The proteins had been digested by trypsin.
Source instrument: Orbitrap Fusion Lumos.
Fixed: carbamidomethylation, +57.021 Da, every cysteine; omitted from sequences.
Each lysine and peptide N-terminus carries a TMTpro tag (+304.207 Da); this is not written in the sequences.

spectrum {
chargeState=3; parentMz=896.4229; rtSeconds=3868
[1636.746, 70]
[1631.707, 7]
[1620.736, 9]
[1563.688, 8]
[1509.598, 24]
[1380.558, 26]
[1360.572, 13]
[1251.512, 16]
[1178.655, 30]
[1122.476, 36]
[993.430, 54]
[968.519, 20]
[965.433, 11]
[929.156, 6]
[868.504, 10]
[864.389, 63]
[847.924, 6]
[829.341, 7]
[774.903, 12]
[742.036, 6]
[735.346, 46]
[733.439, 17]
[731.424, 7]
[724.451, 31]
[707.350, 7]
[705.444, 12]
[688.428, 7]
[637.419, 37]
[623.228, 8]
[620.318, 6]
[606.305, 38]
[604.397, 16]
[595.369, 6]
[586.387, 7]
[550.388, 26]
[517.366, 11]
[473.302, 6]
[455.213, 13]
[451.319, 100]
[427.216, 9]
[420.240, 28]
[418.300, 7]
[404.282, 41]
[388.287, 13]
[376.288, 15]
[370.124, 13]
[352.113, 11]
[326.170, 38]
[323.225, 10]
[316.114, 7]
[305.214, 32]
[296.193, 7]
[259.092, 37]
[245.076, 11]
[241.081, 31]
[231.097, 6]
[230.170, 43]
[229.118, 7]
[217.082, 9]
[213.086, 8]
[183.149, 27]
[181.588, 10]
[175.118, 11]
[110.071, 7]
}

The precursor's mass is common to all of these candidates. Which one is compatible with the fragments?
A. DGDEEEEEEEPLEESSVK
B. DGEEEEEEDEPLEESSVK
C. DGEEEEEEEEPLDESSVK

C. Matched ions (b and y): 5 for A, 12 for B and 16 for C.

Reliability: 99%
Peak identities:
- y1 +K, 451.319
- y2 +V, 550.388
- y3 +S, 637.419
- y4 +S, 724.451
- y6 +DE, 968.519
- y8 +PL, 1178.655
- y12++, 847.924
- b1 +D, 420.240
- b3 +GE, 606.305
- b4 +E, 735.346
- b5 +E, 864.389
- b6 +E, 993.430
- b7 +E, 1122.476
- b8 +E, 1251.512
- b9 +E, 1380.558
- b10 +E, 1509.598
- a4, 707.350
- a6, 965.433
- int(ES), 217.082
- int(LD), 229.118
- int(EE-CO), 231.097
- int(EE-H2O), 241.081
- int(DE), 245.076
- int(EE), 259.092
- int(GEE), 316.114
- int(PLD), 326.170
- int(EPLD), 455.213
- tag ion, 305.214